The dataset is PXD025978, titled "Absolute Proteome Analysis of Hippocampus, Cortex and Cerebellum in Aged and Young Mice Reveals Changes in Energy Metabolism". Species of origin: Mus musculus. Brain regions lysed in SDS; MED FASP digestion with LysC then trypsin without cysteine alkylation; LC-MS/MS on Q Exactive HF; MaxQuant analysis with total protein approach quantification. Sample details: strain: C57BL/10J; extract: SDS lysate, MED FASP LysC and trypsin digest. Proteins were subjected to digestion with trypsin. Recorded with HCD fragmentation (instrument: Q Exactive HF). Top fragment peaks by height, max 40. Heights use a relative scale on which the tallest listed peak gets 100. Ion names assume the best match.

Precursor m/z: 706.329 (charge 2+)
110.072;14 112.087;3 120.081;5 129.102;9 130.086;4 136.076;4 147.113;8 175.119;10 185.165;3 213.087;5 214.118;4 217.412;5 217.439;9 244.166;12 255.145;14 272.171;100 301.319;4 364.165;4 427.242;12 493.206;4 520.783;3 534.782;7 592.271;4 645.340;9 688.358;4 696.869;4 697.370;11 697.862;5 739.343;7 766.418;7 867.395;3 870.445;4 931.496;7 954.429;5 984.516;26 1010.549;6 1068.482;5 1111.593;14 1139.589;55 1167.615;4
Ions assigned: [(147.113, "y1 +K"), (364.165, "y3 +NC"), (493.206, "y4 +E"), (592.271, "y5 +V"), (739.343, "y6 +F"), (867.395, "y7 +Q"), (954.429, "y8 +S"), (1068.482, "y9 +N"), (129.102, "y1-H2O"), (130.086, "y1-NH3"), (213.087, "b2-H2O"), (120.081, "immonium F")]
What it could be:
  ETLNSQFVENCK | 90%
PTMs: none; Formula: C59H94N16O22S; Calculated mass: 1410.6449 Da; Share of listed intensity explained: 15%; Cleavages seen: 8 of 11; From protein: Mitochondrial ubiquitin ligase activator of NFKB 1 (Mul1, Q8VCM5); Protein's organism: Mus musculus; Precursor neutral mass: 1410.643 Da
Likely co-fragmented peptide: VNGRPLEMIEPR (2+), giving y1 175.119, b2 214.118, y2 272.171, b4 427.242, y5 645.340, b7 766.418, y8 984.516, b9 1010.549, b10 1139.589